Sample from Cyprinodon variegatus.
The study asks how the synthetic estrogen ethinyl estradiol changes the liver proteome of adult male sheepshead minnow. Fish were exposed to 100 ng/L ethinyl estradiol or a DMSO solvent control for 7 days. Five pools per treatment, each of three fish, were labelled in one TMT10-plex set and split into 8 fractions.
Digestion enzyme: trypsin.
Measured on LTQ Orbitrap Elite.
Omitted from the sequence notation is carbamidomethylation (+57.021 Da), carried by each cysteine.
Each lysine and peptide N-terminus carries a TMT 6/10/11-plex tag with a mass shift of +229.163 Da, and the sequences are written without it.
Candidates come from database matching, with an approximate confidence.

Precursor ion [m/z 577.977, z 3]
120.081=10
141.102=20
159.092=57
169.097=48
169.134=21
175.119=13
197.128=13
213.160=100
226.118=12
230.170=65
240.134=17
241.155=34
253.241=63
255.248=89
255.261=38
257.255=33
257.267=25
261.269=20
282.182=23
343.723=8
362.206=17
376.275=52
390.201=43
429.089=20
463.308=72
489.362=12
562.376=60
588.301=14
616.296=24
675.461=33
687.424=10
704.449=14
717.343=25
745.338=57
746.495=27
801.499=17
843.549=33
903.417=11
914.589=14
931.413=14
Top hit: CPEEWPQSLK
Estimated confidence: 0.99
Modifications: only the fixed ones | Molecular formula: C72[13C]8H124N16[15N]2O22S | Calculated monoisotopic mass: 1730.9067 Da | Bonds covered: 7 of 9 | Protein: 2-hydroxyacyl-CoA lyase 2 (A0A3Q2DE02) | Organism: Cyprinodon variegatus | Measured neutral mass: 1730.909 Da
Marked peaks: 159.092 -> imm(W); 230.170 -> tag ion; 343.723 -> y(4)-H2O++; 362.206 -> a(1); 376.275 -> y(1); 390.201 -> b(1); 489.362 -> y(2); 588.301 -> a(3); 616.296 -> b(3); 687.424 -> y(4)-NH3; 704.449 -> y(4); 717.343 -> a(4); 745.338 -> b(4); 801.499 -> y(5); 903.417 -> a(5); 931.413 -> b(5)